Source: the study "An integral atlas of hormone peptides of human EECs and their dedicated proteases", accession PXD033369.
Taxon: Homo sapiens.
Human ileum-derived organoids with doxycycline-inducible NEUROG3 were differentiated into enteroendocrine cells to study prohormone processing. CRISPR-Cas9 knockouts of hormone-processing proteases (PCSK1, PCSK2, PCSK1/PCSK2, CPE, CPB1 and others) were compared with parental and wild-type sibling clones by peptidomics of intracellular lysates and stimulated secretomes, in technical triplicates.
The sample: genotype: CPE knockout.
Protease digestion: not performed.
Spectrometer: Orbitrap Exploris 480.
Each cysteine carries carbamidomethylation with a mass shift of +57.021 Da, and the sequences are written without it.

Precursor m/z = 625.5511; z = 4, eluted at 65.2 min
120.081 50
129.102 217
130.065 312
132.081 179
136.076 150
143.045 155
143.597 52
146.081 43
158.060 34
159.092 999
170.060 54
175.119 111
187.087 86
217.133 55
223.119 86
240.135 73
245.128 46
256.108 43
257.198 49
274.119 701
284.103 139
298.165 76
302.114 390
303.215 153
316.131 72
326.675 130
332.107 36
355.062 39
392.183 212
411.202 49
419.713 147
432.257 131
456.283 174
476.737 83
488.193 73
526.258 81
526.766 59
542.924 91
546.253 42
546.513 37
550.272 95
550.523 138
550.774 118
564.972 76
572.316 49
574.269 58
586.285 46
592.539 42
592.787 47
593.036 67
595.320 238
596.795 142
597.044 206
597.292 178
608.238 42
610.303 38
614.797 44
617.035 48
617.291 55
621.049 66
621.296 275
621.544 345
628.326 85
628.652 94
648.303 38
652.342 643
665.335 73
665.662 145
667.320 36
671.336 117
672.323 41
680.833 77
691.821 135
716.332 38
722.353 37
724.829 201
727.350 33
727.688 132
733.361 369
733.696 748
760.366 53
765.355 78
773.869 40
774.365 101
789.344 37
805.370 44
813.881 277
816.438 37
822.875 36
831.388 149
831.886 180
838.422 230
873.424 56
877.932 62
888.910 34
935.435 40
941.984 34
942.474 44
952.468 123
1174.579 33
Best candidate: DWWEKKPFSEDVNWGYEKR
Probability correct: 0.99
Monoisotopic mass: 2498.1655 Da; Precursor error: +3.9 ppm; Explained intensity: 72%; From protein: Secretogranin-1 (CHGB, P05060); Organism: Homo sapiens; Precursor neutral mass: 2498.175 Da
Matched peaks: imm. W = 159.092, y(17)^3 M+1 = 733.696, a(2) = 274.119, y(5) = 652.342, b(2) = 302.114, y(17)^3 = 733.361, p-17^4 M+1 = 621.544, y(13)^2 = 813.881, p-17^4 = 621.296, y(4) = 595.320, y(6) = 838.422, y(18)^4 M+1 = 597.044, b(11)^2 = 724.829, b(13)^2 M+1 = 831.886, y(18)^4 M+2 = 597.292, y(2) = 303.215, imm. Y = 136.076, b(13)^2 = 831.388, y(6)^2 = 419.713, y(18)^4 = 596.795, b(2)-18 = 284.103, y(11)^2 = 691.821, y(3) = 432.257, y(5)^2 = 326.675, y(7) = 952.468, b(8)-18^2 M+1 = 550.774, y(16)^3 = 671.336, y(1) = 175.119, b(12)^2 = 774.365, b(8)-18^2 = 550.272, y(13)^3 = 542.924, y(15)^3 = 628.326, y(7)^2 = 476.737, y(12)^2 = 765.355, y(4)^2 = 298.165, b(3) = 488.193, internal WE = 316.131, p-18^4 = 621.049, y(14)^2 = 877.932, b(6) = 873.424, internal PF-28 = 217.133, y(2)-17^2 = 143.597, imm. F = 120.081, y(6)-17^2 = 411.202, internal WEKK = 572.316, internal KK = 257.198, internal PF = 245.128, y(13)-17^2 = 805.370, y(7)-17 = 935.435, y(10)^2 = 648.303, b(10)^2 = 667.320, b(13)-17^2 = 822.875, internal SED = 332.107, y(15)^2 = 941.984